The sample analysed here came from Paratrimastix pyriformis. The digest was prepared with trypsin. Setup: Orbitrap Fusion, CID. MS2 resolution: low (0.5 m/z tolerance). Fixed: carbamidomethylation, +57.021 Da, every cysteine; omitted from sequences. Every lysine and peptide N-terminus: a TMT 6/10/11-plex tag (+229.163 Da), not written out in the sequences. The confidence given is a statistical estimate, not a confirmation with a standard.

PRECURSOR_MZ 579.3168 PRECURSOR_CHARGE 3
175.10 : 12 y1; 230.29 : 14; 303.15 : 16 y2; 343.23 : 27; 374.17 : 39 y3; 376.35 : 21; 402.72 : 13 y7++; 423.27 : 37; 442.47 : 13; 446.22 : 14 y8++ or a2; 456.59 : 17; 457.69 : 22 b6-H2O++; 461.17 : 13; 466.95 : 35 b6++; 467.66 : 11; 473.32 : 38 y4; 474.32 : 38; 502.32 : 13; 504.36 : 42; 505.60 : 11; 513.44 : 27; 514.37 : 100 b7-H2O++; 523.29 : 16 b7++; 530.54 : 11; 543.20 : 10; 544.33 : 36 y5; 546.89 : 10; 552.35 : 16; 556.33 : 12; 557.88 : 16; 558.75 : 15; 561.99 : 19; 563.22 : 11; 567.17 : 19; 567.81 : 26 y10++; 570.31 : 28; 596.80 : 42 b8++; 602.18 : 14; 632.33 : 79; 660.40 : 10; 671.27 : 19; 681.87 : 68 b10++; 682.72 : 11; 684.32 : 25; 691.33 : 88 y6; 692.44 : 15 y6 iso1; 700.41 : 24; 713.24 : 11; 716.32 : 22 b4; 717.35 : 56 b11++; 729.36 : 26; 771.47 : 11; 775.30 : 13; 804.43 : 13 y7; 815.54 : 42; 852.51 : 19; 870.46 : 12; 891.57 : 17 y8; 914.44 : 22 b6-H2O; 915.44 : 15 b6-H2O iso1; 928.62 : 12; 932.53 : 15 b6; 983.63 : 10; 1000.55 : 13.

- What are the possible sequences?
  1) MLQNESIFAVAQR | secure, 99%

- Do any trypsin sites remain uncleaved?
  None present.

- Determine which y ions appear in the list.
  y1, y2, y3, y4, y5, y6, y7, y8 and y10.

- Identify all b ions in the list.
  b4, b6, b7, b8, b10 and b11.

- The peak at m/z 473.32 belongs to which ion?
  That's y4 at m/z 473.32, in other words the last 4 residues (VAQR), charge 1+.